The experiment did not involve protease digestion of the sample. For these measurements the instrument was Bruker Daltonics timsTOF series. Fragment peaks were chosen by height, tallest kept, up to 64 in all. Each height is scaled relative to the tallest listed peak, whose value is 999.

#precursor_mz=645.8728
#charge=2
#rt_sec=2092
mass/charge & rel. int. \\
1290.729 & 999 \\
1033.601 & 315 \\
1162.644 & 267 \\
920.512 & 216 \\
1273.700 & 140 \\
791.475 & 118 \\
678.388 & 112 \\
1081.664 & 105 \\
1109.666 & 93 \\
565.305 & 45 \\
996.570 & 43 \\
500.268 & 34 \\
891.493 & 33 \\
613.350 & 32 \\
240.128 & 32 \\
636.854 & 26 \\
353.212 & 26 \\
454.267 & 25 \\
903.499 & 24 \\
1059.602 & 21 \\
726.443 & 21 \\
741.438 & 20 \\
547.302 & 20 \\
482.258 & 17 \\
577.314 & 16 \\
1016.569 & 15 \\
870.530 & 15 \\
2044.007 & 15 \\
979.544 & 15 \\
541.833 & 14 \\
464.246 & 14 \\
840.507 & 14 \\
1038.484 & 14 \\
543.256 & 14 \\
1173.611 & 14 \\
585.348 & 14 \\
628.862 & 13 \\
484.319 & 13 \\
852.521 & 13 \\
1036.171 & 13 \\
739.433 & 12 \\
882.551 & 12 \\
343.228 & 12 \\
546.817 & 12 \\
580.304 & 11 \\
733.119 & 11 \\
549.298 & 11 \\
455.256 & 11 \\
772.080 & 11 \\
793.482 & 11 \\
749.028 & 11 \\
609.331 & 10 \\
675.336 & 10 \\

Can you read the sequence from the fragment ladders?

Since the precursor at m/z 645.8728 has charge 2+, its neutral mass is 1289.731 Da.

With water plus a proton (19.018) as the starting point, the y ladder from the C-terminus reads:
y 565.305: +546.287 = an unread stretch
y 678.388: +113.083 = L/I
y 791.475: +113.087 = L/I
y 920.512: +129.037 = E
y 1033.601: +113.089 = L/I
y 1162.644: +129.043 = E
Gap from the last y ion to MH+: 128.09 = K

b ions: N-terminus first, starting mass one proton (1.007):
b 500.268: +499.261 = an unread stretch
b 613.350: +113.082 = L/I
b 726.443: +113.093 = L/I
b 882.551: +156.108 = R
b 1109.666: +227.115 = possibly L/I + N, or Q + V (order not shown)
Subtract the last b ion from the whole peptide (MH+, less water): 163.06 = Y

From these steps alone: KELELLR<227.115>Y. Each L may be isoleucine.

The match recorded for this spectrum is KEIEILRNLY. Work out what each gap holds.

227.115 Da is NL, whose residues add up to 227.127.
Its calculated mass is 1289.734 Da, and the precursor gives 1289.731.

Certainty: 98%
Identified fragments:
- b2-H2O, 240.13
- a3, 343.23
- b3-H2O, 353.21
- b4-H2O, 482.26
- b4, 500.27
- b9-NH3^2+, 546.82
- y4-H2O, 547.30
- y4, 565.31
- b5, 613.35
- precursor-H2O^2+, 636.85
- y5, 678.39
- b6, 726.44
- y6, 791.48
- b7, 882.55
- y7-NH3, 903.50
- y7, 920.51
- b8-NH3, 979.54
- b8, 996.57
- y8-NH3, 1016.57
- y8, 1033.60
- a9, 1081.66
- b9, 1109.67
- y9, 1162.64
- precursor, 1290.73